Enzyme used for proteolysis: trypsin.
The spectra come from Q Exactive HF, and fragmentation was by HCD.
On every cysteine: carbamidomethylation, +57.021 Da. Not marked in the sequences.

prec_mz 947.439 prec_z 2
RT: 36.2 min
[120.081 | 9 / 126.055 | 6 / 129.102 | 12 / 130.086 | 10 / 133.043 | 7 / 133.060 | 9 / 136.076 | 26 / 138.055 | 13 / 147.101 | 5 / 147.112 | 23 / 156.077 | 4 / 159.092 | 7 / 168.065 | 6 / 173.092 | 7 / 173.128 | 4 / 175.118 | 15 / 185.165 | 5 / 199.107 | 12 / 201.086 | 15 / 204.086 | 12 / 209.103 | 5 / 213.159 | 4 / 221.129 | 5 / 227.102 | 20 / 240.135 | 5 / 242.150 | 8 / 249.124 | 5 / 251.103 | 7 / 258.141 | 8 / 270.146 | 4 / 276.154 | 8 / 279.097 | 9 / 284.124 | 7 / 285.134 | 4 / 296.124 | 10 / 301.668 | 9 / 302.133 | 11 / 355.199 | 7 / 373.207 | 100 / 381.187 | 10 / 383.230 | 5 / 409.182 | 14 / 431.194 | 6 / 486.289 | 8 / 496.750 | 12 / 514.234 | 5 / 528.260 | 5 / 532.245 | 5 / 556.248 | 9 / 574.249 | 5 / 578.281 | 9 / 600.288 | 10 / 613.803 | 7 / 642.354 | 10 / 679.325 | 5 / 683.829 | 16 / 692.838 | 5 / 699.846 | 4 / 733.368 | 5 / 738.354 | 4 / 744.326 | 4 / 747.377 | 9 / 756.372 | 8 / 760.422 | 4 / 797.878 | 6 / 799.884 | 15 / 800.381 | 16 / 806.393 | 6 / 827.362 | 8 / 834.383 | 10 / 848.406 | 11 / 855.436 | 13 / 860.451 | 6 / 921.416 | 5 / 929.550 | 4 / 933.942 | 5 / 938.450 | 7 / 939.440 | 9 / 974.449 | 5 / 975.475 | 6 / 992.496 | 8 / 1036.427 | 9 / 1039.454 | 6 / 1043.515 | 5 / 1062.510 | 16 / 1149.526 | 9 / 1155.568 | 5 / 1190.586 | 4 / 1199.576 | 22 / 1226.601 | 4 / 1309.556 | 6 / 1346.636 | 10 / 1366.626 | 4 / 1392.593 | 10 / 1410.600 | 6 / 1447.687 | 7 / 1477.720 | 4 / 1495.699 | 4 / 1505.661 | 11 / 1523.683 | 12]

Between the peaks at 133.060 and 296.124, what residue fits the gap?
The step is 163.064; tyrosine (Y) has residue mass 163.063 and matches it.

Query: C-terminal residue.
N (asparagine).

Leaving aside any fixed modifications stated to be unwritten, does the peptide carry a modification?
Nope.

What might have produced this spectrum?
{"AEAHFSLVHYAGTVDYN": 0.99}

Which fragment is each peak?
120.081: imm. F
133.060: y1
136.076: imm. Y
173.092: a2
201.086: b2
279.097: y2-NH3
296.124: y2
381.187: a4
409.182: b4
496.750: b9++
528.260: a5
556.248: b5
578.281: b10++
613.803: b11++
683.829: b13-H2O++
692.838: b13++
733.368: b14-H2O++
738.354: b7-H2O
756.372: b7
799.884: b15++
800.381: b15++ isotope
855.436: b8
938.450: p-H2O++
992.496: b9
1039.454: y9
1155.568: b10
1226.601: b11

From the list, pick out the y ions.
y1, y2 and y9.